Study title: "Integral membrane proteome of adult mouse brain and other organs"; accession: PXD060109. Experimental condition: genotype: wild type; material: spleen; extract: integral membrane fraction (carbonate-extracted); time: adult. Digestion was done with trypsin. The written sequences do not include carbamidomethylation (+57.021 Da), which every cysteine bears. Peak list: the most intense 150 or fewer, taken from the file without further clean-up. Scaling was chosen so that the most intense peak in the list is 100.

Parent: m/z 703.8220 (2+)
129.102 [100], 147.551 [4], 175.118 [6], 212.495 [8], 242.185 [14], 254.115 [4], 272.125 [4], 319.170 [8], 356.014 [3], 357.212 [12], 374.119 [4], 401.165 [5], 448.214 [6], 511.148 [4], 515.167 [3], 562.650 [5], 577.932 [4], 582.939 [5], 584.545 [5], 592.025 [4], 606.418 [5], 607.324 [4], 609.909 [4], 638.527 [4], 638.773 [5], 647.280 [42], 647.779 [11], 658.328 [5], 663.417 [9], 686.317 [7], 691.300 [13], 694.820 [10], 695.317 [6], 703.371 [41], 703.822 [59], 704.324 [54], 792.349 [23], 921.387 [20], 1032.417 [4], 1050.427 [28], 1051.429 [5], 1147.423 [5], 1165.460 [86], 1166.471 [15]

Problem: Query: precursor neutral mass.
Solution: 1405.629 Da, found by subtracting 1.00728 from the m/z and multiplying the difference by 2.

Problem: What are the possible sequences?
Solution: LKDEETNEESGR
Match confidence: 99%
Other possibilities: n/a

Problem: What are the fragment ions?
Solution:
- y1, 175.12
- b2, 242.19
- y3, 319.17
- b3, 357.21
- DEE internal, 374.12
- y4, 448.21
- y11-NH3²⁺, 638.77
- y11²⁺, 647.28
- y11²⁺+i, 647.78
- y6, 691.30
- parent-H2O²⁺, 694.82
- parent-H2O²⁺+i, 695.32
- parent²⁺, 703.82
- parent²⁺+i, 704.32
- y7, 792.35
- y8, 921.39
- y9-H2O, 1032.42
- y9, 1050.43
- y9+i, 1051.43
- y10, 1165.46
- y10+i, 1166.47